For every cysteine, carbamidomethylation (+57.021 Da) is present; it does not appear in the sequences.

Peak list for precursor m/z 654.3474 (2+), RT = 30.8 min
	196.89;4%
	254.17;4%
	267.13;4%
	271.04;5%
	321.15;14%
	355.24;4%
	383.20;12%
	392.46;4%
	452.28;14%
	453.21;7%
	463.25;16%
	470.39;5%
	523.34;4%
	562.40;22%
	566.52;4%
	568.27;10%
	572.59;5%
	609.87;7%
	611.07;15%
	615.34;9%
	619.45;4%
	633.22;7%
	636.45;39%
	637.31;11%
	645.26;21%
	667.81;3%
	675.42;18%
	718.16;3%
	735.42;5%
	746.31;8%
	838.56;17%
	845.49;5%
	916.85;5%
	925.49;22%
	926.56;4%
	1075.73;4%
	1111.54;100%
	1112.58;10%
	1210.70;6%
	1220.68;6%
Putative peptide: PVGESYLVAGSTK [very high]
Modifications: none
Chemical formula: C58H94N14O20
Precursor error: +2.6 ppm
Intensity explained: 66%
Bonds covered: 9 of 12
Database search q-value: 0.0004
Neutral mass: 1306.680 Da
Peptide ends: one end was not made by the enzyme
Order not shown by the fragments: G10-K13
What each peak is: y(4) (392.46) | y(5) (463.25) | y(6) (562.40) | y(7) (675.42) | y(8) (838.56) | y(9) (925.49) | y(11) (1111.54) | y(12) (1210.70) | b(3) (254.17) | b(4) (383.20) | b(5) (470.39) | b(6) (633.22) | b(7) (746.31) | b(8) (845.49) | b(5)-H2O (452.28) | b(6)-H2O (615.34) | a(4) (355.24) | precursor-H2O++ (645.26) | y(9) 13C (926.56) | y(11) 13C (1112.58)

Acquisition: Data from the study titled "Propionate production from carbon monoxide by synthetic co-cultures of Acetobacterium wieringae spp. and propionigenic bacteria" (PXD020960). Species listed for the study: Acetobacterium wieringae and Anaerotignum neopropionicum DSM 3847. Digestion enzyme: trypsin. Spectra were recorded on LTQ Orbitrap using CID fragmentation. Fragment m/z values are accurate only to about 0.5.